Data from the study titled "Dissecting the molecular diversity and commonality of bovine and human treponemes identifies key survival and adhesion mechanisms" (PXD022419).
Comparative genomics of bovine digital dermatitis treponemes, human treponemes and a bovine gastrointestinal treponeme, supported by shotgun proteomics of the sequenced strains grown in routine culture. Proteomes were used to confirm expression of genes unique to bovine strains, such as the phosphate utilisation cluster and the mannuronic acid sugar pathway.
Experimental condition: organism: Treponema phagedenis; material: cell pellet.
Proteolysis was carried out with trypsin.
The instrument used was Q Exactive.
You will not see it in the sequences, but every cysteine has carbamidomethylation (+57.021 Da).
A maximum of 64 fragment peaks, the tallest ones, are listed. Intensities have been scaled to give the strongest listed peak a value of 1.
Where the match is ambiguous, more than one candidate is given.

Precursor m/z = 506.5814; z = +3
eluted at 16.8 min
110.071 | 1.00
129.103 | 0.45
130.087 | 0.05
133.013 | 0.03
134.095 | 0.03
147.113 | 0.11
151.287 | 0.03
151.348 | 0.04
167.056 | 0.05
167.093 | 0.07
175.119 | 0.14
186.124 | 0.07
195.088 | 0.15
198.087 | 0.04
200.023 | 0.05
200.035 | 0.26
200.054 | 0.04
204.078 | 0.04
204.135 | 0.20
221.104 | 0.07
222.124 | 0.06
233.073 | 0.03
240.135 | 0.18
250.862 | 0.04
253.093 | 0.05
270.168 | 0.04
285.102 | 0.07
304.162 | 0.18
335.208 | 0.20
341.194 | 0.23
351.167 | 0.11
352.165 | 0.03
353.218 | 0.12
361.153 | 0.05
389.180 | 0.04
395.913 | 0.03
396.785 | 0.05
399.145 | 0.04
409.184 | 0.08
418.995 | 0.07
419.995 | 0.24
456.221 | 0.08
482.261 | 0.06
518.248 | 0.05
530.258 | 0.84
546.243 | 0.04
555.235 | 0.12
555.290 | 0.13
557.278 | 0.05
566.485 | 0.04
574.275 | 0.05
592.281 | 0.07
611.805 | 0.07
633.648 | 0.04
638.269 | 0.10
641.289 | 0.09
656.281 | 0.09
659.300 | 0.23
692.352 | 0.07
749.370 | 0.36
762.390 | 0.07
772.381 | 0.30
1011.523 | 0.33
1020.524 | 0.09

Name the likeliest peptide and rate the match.
HM[+15.9949]NVGTIGHVDHGK 0.99

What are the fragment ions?
110.07 immonium H | 129.10 y1-H2O | 130.09 y1-NH3 | 147.11 y1 | 186.12 y2-H2O | 204.14 y2 | 221.10 b2-CH4SO | 285.10 b2 | 341.19 y3 | 352.17 internal HVD | 361.15 internal M[+15.9949]NV | 399.15 b3 | 409.18 internal GHVD | 456.22 y4 | 555.24 b5 | 555.29 y5 | 592.28 b6-CH4SO | 638.27 b6-H2O | 656.28 b6 | 692.35 y6 | 749.37 y7 | 762.39 b8-CH4SO | 1020.52 y10